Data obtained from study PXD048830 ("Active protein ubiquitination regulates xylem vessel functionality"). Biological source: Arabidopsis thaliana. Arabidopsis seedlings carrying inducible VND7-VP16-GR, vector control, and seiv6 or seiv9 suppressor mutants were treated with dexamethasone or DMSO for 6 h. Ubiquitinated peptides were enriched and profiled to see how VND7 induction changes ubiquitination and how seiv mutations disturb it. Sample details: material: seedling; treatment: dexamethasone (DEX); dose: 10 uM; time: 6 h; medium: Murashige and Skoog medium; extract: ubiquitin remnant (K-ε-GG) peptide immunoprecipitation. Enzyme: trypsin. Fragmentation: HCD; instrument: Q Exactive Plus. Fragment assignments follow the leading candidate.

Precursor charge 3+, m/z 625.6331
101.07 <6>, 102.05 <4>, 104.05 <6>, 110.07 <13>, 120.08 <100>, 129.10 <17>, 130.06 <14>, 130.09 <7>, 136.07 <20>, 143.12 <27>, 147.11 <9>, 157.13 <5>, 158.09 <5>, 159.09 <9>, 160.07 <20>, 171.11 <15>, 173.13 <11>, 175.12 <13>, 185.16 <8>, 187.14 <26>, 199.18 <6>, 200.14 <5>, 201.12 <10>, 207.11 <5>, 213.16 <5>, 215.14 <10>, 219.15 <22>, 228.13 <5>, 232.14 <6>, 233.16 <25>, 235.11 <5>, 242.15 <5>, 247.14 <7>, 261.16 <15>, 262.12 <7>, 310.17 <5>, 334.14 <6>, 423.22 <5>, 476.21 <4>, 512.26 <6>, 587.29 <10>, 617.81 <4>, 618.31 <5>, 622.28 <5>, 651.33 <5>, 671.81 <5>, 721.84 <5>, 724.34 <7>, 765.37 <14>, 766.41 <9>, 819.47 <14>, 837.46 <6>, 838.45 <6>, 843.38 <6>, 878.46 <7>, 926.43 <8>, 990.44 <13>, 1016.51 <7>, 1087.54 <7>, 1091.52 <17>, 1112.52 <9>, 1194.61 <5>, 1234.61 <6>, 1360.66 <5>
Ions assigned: immonium E = 102.05; immonium M = 104.05; immonium H = 110.07; immonium F = 120.08; y1-NH3 = 158.09; immonium W = 159.09; y1 = 175.12; b2 = 262.12; y4 = 587.29; y9^2 = 622.28; y10^2 = 671.81; y5 = 724.34; y7 = 926.43; y8 = 1112.52
Putative peptide: FNTAVVMWAMHPWER
Match probability: 99%
Alternative assignments: none in contention
Calculated monoisotopic mass: 1873.8756 Da; Mass error: +1.0 ppm; Explained intensity: 29%; Bond coverage: 8 of 14; Observed mass: 1873.877 Da